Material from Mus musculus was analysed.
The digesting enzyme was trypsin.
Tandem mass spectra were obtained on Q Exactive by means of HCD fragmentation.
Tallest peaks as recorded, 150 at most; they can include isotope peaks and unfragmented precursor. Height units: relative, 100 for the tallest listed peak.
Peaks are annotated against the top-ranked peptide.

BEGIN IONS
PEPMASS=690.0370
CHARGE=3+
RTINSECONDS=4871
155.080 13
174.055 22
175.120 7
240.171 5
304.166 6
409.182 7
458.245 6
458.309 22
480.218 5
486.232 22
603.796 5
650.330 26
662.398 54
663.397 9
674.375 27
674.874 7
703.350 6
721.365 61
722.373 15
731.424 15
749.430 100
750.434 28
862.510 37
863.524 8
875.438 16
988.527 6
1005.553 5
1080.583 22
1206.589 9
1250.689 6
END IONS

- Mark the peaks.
  y1 +R (175.120), y4 +GLL (458.309), y6 +GF (662.398), y7 +S (749.430), y8 +L (862.510), y9 +W(+31.99) (1080.583), y11 +GL (1250.689), y12++ +P (674.375), b4 (409.182), b5 +A (480.218), b7 +GL (650.330), b8 +A (721.365), b10 +PG (875.438), b11 +L (988.527), b12 +W(+31.99) (1206.589), b12++ (603.796), y7-H2O (731.424), b8-H2O (703.350), internal PG (155.080), internal PGLW(+31.99) (486.232), y6 isotope (663.397), y12++ isotope (674.874), b8 isotope (722.373), y7 isotope (750.434)

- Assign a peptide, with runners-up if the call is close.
    SPSHAGLAPGLW(+31.99)LSGFGLLR (fairly high, 90%)

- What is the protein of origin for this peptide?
  Arf-GAP with Rho-GAP domain, ANK repeat and PH domain-containing protein 3 (Arap3, Q8R5G7), residues 805 to 824.

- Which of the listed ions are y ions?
  y1, y4, y6, y7, y8, y9, y11 and y12.

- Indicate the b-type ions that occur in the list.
  b4, b5, b7, b8, b10, b11 and b12.

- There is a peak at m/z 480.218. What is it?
  m/z 480.218: b5, the first 5 residues (SPSHA), charge 1+.